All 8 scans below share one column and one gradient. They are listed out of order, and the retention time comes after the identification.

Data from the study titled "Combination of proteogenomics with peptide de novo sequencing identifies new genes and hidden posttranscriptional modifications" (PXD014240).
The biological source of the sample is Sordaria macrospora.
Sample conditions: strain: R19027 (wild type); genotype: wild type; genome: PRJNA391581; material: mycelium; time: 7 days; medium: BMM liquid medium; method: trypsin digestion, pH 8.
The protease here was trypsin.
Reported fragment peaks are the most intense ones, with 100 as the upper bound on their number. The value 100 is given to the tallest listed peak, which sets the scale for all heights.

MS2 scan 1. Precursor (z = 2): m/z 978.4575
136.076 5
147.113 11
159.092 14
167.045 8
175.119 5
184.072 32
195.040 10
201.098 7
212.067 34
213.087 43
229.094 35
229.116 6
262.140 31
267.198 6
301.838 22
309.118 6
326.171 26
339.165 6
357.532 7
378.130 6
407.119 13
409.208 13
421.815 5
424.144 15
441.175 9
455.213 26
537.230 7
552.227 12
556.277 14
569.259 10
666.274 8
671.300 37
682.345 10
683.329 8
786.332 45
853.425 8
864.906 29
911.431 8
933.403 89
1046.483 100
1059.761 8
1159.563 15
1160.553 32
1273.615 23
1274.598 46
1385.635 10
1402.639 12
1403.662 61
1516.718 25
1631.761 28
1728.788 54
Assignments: 147.113 (y1+ +K) | 262.140 (y2+ +N[+0.9840]) | 409.208 (y3+ +F) | 556.277 (y4+ +F) | 671.300 (y5+ +D) | 786.332 (y6+ +D) | 933.403 (y7+ +F) | 1046.483 (y8+ +L) | 1159.563 (y9+ +L) | 1273.615 (y10+ +N) | 1402.639 (y11+ +E) | 229.094 (b2+ +NN) | 441.175 (b4+ +PD) | 1385.635 (y11-NH3+) | 212.067 (b2-NH3+) | 309.118 (b3-NH3+) | 424.144 (b4-NH3+) | 537.230 (b5-NH3+) | 666.274 (b6-NH3+) | 201.098 (a2+) | 213.087 (int. PD) | 229.116 (int. DL) | 326.171 (int. PDL) | 378.130 (int. FDD) | 455.213 (int. PDLE) | 569.259 (int. PDLEN) | 682.345 (int. PDLENL)
Call: NNPDLENLLFDDFFN[+0.9840]K - almost certain
Elution time: 104.5 minutes

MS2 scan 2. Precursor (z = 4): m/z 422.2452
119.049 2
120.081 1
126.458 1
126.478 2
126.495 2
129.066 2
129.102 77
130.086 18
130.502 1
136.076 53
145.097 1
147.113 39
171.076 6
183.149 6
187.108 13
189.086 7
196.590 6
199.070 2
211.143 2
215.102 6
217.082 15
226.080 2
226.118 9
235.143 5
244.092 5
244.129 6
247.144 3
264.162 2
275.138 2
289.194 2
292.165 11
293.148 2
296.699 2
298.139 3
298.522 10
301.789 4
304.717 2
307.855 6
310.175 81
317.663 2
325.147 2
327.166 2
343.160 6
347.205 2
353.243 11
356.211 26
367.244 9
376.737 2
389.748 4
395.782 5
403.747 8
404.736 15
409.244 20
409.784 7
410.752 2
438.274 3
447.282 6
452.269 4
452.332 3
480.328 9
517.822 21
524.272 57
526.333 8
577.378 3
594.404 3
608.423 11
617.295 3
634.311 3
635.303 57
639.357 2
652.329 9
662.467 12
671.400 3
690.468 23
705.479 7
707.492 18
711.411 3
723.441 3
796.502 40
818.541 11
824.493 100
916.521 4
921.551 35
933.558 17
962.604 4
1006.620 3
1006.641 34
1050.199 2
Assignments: 147.113 (y1+ +K) | 310.175 (y2+ +Y) | 409.244 (y3+ +V) | 524.272 (y4+ +D) | 652.329 (y5+ +Q) | 671.400 (y11++) | 217.082 (b2+ +TD) | 711.411 (b6+) | 356.211 (b6++) | 824.493 (b7+ +L) | 921.551 (b8+ +P) | 307.855 (b8+++) | 517.822 (b9++ +L) | 639.357 (b11++ +QD) | 129.102 (y1-H2O+) | 130.086 (y1-NH3+) | 292.165 (y2-H2O+) | 293.148 (y2-NH3+) | 635.303 (y5-NH3+) | 317.663 (y5-H2O++) | 199.070 (b2-H2O+) | 327.166 (b3-H2O+) | 347.205 (b6-H2O++) | 403.747 (b7-H2O++) | 452.269 (b8-H2O++) | 189.086 (a2+) | 796.502 (a7+) | 183.149 (int. PL-CO) | 187.108 (int. DV-CO) | 211.143 (int. PL) | 215.102 (int. DV) | 244.092 (int. QD) | 244.129 (int. DK) | 343.160 (int. QDV) | 367.244 (int. PLR) | 480.328 (int. PLRL) | 577.378 (int. PLRLP) | 690.468 (int. PLRLPL) | 136.076 (imm Y)
Call: TDKPLRLPLQDVYK - almost certain
Elution time: 43.1 minutes

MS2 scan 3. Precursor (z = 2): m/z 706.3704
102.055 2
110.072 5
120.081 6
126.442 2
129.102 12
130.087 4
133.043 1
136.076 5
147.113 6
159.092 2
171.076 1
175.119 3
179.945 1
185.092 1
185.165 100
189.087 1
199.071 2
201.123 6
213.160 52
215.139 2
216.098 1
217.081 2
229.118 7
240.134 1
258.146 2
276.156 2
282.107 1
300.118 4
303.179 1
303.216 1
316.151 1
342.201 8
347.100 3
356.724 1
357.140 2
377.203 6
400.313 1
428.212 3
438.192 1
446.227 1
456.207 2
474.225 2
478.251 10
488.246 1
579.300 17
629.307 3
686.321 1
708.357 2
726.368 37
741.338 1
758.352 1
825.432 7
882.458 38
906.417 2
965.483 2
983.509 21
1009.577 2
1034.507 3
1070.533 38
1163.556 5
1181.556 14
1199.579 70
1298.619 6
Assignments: 147.113 (y1+ +K) | 276.156 (y2+ +E) | 377.203 (y3+ +T) | 478.251 (y4+ +T) | 579.300 (y5+ +T) | 726.368 (y6+ +F) | 825.432 (y7+ +V) | 882.458 (y8+ +G) | 983.509 (y9+ +T) | 1070.533 (y10+ +S) | 1199.579 (y11+ +E) | 213.160 (b2+ +IV) | 342.201 (b3+ +E) | 129.102 (y1-H2O+) | 130.087 (y1-NH3+) | 258.146 (y2-H2O+) | 708.357 (y6-H2O+) | 965.483 (y9-H2O+) | 1181.556 (y11-H2O+) | 185.165 (a2+) | 171.076 (int. ST-H2O) | 189.087 (int. ST) | 199.071 (int. ES-H2O) | 201.123 (int. VE-CO) | 217.081 (int. ES) | 229.118 (int. VE) | 316.151 (int. VES) | 102.055 (imm E) | 120.081 (imm F)
Call: IVESTGVFTTTEK - almost certain
Elution time: 36.1 minutes

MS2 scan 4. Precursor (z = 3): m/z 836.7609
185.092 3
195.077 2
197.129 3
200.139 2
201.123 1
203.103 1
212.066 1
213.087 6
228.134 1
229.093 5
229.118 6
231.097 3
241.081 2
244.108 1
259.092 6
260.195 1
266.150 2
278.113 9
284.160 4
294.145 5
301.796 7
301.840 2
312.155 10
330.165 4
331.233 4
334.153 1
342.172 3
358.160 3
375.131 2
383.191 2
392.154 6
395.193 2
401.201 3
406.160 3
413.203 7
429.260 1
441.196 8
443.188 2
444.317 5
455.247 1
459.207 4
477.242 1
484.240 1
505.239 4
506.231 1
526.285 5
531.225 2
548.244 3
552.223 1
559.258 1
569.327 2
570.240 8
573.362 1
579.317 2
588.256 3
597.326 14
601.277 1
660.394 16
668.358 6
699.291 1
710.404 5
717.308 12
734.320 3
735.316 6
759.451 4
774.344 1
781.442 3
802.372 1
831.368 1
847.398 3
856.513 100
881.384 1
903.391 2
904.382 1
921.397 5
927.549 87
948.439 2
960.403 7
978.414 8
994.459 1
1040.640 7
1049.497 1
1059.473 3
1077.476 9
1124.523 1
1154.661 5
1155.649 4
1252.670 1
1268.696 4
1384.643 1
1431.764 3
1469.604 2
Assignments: 260.195 (y2+ +LK) | 331.233 (y3+ +A) | 444.317 (y4+ +L) | 573.362 (y5+ +E) | 660.394 (y6+ +S) | 759.451 (y7+ +V) | 856.513 (y8+ +P) | 927.549 (y9+ +A) | 1040.640 (y10+ +I) | 1154.661 (y11+ +N) | 1268.696 (y12+ +N) | 1431.764 (y13+ +Y) | 231.097 (b2+ +ET) | 330.165 (b3+ +V) | 459.207 (b4+ +E) | 588.256 (b5+ +E) | 735.316 (b6+ +F) | 921.397 (b7+ +W) | 978.414 (b8+ +G) | 1077.476 (b9+ +V) | 569.327 (y11-NH3++) | 213.087 (b2-H2O+) | 312.155 (b3-H2O+) | 441.196 (b4-H2O+) | 570.240 (b5-H2O+) | 717.308 (b6-H2O+) | 903.391 (b7-H2O+) | 960.403 (b8-H2O+) | 1059.473 (b9-H2O+) | 203.103 (a2+) | 1049.497 (a9+) | 197.129 (int. PV) | 200.139 (int. NI-CO) | 201.123 (int. TV) | 228.134 (int. NI) | 229.093 (int. NN) | 229.118 (int. VE) | 241.081 (int. EE-H2O) | 244.108 (int. WG) | 259.092 (int. EE) | 266.150 (int. PVS-H2O) | 278.113 (int. YN) | 284.160 (int. PVS) | 334.153 (int. FW) | 358.160 (int. VEE) | 392.154 (int. YNN) | 401.201 (int. SELA) | 406.160 (int. EEF) | 413.203 (int. PVSE) | 505.239 (int. YNNI) | 526.285 (int. PVSEL) | 597.326 (int. PVSELA)
Call: ETVEEFWGVYNNIAPVSELALK - almost certain
Elution time: 100.5 minutes

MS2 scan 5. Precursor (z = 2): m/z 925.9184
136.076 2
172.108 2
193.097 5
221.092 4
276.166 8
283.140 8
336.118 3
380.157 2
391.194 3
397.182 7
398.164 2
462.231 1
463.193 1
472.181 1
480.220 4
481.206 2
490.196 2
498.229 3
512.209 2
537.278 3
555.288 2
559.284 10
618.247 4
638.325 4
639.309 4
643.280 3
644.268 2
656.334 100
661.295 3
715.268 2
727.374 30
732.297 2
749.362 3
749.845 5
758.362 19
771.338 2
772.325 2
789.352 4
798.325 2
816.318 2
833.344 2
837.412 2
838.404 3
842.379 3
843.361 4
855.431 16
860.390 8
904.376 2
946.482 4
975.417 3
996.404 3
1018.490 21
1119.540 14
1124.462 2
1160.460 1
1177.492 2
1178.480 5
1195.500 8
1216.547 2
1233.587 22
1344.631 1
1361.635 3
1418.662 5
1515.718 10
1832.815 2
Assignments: 276.166 (y2+ +RT) | 391.194 (y3+ +D) | 462.231 (y4+ +A) | 559.284 (y5+ +P) | 656.334 (y6+ +P) | 727.374 (y7+ +A) | 855.431 (y8+ +Q) | 1018.490 (y9+ +Y) | 1119.540 (y10+ +T) | 1233.587 (y11+ +N) | 1361.635 (y12+ +Q) | 1418.662 (y13+ +G) | 1515.718 (y14+ +P) | 758.362 (y14++) | 221.092 (b2+ +GY) | 336.118 (b3+ +D) | 490.196 (b5+ +PG) | 618.247 (b6+ +Q) | 732.297 (b7+ +N) | 833.344 (b8+ +T) | 996.404 (b9+ +Y) | 1124.462 (b10+ +Q) | 1195.500 (b11+ +A) | 638.325 (y6-H2O+) | 639.309 (y6-NH3+) | 837.412 (y8-H2O+) | 838.404 (y8-NH3+) | 1216.547 (y11-NH3+) | 1344.631 (y12-NH3+) | 749.362 (y14-H2O++) | 749.845 (y14-NH3++) | 472.181 (b5-H2O+) | 715.268 (b7-NH3+) | 816.318 (b8-NH3+) | 1177.492 (b11-H2O+) | 1178.480 (b11-NH3+) | 193.097 (a2+) | 283.140 (int. PGQ) | 397.182 (int. PGQN) | 398.164 (int. DPGQ) | 498.229 (int. PGQNT) | 537.278 (int. PPADR) | 661.295 (int. PGQNTY) | 136.076 (imm Y)
Call: GYDPGQNTYQAPPADRT - almost certain
Elution time: 29.1 minutes

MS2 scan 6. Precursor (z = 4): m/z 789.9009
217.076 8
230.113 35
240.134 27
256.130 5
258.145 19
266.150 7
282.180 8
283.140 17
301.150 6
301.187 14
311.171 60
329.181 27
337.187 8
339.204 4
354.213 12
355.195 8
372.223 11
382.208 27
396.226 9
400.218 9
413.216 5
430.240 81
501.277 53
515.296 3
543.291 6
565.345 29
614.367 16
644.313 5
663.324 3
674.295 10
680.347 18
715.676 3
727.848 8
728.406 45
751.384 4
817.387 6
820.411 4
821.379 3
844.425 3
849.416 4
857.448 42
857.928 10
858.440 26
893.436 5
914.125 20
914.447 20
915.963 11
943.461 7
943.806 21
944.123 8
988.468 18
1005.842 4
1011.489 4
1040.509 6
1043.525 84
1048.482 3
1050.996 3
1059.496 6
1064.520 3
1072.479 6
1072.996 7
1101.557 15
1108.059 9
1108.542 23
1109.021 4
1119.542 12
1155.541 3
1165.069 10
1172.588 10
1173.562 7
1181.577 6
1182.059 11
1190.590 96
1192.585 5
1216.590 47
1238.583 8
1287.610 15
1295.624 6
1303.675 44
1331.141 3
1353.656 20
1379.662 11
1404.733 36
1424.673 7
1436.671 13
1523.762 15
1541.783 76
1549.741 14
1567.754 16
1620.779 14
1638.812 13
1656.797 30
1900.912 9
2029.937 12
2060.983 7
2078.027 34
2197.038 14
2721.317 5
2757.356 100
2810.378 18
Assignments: 430.240 (y4+) | 501.277 (y5+ +A) | 614.367 (y6+ +L) | 728.406 (y7+ +N) | 857.448 (y8+ +E) | 1043.525 (y9+ +W) | 1190.590 (y10+ +F) | 1303.675 (y11+ +L) | 1404.733 (y12+ +T) | 1541.783 (y13+ +H) | 1656.797 (y14+ +N[+0.9840]) | 2078.027 (y19+) | 1181.577 (y21++ +FH) | 1238.583 (y22++ +N) | 2757.356 (y25+ +PAL) | 943.461 (y26+++ +A) | 230.113 (b3+ +AAS) | 329.181 (b4+ +V) | 400.218 (b5+ +A) | 413.216 (y4-NH3+) | 1172.588 (y10-H2O+) | 1173.562 (y10-NH3+) | 1523.762 (y13-H2O+) | 1638.812 (y14-H2O+) | 2060.983 (y19-NH3+) | 2197.038 (y20-H2O+) | 2810.378 (y26-H2O+) | 311.171 (b4-H2O+) | 382.208 (b5-H2O+) | 301.187 (a4+) | 372.223 (a5+) | 240.134 (int. APA) | 256.130 (int. PAS) | 258.145 (int. ASV) | 282.180 (int. PAL) | 339.204 (int. VAPA) | 355.195 (int. SVAP) | 396.226 (int. PALN) | 543.291 (int. PALNF) | 680.347 (int. PALNFH)
Call: AASVAPALNFHGGGHLN[+0.9840]HTLFWENLAPASR - highly likely
Elution time: 67.9 minutes

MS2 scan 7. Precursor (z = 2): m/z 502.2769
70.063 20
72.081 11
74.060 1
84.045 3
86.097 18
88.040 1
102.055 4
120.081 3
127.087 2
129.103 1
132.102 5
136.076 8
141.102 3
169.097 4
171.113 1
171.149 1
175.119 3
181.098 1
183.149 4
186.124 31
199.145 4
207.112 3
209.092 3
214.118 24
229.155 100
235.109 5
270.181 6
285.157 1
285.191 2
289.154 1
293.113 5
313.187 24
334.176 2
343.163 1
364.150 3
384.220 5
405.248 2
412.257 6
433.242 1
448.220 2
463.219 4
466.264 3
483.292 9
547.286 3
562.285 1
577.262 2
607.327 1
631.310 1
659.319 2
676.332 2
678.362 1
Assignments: 132.102 (y1+ +I) | 229.155 (y2+ +P) | 214.118 (b2+ +NV) | 313.187 (b3+ +V) | 412.257 (b4+ +V) | 483.292 (b5+ +A) | 466.264 (b5-NH3+) | 186.124 (a2+) | 285.191 (a3+) | 171.113 (int. VA) | 171.149 (int. VV-CO) | 199.145 (int. VV) | 207.112 (int. AY-CO) | 235.109 (int. AY) | 270.181 (int. VVA) | 293.113 (int. YE) | 334.176 (int. VAY) | 364.150 (int. AYE) | 433.242 (int. VVAY) | 463.219 (int. VAYE) | 72.081 (imm V) | 84.045 (imm E-H2O) | 86.097 (imm L/I) | 102.055 (imm E) | 136.076 (imm Y)
Call: NVVVAYEPI - almost certain
Elution time: 63.6 minutes

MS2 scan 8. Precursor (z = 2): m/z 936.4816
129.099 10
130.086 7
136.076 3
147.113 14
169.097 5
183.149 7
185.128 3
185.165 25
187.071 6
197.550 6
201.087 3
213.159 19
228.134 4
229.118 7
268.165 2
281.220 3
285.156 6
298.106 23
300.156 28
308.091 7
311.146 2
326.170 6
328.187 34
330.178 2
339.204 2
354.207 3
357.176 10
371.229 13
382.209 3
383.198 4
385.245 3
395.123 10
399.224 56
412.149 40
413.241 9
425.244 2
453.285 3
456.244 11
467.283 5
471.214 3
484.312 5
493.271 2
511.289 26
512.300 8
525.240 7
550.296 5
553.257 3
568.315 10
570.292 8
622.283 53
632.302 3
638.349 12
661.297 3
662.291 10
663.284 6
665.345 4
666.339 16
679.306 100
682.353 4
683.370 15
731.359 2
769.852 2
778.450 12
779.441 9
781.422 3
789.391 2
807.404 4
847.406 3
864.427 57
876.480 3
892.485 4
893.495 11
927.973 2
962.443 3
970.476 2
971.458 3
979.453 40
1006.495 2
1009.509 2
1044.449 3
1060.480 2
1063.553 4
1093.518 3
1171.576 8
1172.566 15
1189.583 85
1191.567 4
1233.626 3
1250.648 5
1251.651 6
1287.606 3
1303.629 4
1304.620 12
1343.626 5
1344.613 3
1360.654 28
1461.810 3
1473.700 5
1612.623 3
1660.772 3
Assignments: 147.113 (y1+ +K) | 298.106 (y2+ +C[+47.9847]) | 412.149 (y3+ +N) | 525.240 (y4+ +I) | 622.283 (y5+ +P) | 679.306 (y6+ +G) | 807.404 (y7+ +K) | 864.427 (y8+ +G) | 979.453 (y9+ +D) | 1189.583 (y11+ +PI) | 1303.629 (y12+ +N) | 1360.654 (y13+ +G) | 213.159 (b2+ +VI) | 328.187 (b3+ +D) | 399.224 (b4+ +A) | 512.300 (b5+ +L) | 683.370 (b7+ +GN) | 893.495 (b9+ +PI) | 130.086 (y1-NH3+) | 395.123 (y3-NH3+) | 847.406 (y8-NH3+) | 1171.576 (y11-H2O+) | 1172.566 (y11-NH3+) | 1343.626 (y13-NH3+) | 666.339 (b7-NH3+) | 876.480 (b9-NH3+) | 185.165 (a2+) | 371.229 (a4+) | 484.312 (a5+) | 927.973 (prec-NH3++) | 185.128 (int. AL) | 187.071 (int. DA) | 228.134 (int. IN) | 229.118 (int. ID) | 268.165 (int. GPI) | 285.156 (int. LGN) | 300.156 (int. IDA) | 326.170 (int. PID) | 357.176 (int. DALG) | 382.209 (int. LGNP) | 413.241 (int. IDAL) | 511.289 (int. PIDGK)
Call: VIDALGNPIDGKGPINC[+47.9847]K - highly likely
Elution time: 53.3 minutes